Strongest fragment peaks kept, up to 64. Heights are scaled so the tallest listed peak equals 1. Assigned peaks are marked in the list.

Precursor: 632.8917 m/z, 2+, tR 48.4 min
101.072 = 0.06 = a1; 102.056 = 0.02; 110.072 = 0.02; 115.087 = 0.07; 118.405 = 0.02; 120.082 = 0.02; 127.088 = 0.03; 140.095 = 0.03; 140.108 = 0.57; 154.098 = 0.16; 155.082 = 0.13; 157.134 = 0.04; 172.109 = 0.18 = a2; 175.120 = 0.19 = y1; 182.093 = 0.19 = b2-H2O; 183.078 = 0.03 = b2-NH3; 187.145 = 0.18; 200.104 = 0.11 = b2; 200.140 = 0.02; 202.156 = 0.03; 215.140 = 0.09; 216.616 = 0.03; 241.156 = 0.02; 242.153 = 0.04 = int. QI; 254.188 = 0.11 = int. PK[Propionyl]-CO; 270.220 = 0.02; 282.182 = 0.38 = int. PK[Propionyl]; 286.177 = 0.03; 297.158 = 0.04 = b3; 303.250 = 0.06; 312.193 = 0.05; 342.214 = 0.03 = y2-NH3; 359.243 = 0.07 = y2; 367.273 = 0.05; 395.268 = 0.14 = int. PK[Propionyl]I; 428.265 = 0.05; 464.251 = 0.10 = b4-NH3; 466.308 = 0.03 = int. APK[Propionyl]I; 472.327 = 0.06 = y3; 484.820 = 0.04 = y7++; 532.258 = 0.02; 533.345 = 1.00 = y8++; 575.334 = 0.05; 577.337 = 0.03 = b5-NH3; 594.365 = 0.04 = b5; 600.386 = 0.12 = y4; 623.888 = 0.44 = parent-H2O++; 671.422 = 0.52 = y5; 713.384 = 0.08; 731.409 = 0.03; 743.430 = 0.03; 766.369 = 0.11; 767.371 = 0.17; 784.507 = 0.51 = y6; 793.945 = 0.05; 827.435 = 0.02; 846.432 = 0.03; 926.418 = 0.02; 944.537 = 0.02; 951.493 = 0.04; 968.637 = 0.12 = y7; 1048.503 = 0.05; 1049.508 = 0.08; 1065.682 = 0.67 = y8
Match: QAPK[Propionyl]IAQIK[Propionyl]R (90%)
Mods: propionylation on K4 and propionylation on K9
Molecular formula: C57H101N17O15
Calculated mass: 1263.7663 Da
Precursor error: +2.0 ppm
Explained intensity: 67%
Backbone bonds with an ion: 8 of 9
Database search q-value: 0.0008
Source protein: Disks large-associated protein 4 (DLGAP4, Q9Y2H0)
Residues: 751-760
Protein's organism: Homo sapiens
Order taken from the database: Q1-A2

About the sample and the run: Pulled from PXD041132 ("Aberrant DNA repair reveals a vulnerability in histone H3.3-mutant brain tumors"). The material is from Homo sapiens. The protein sample was treated with trypsin for digestion. The mass spectrometer used was Q Exactive HF, with HCD as the fragmentation method.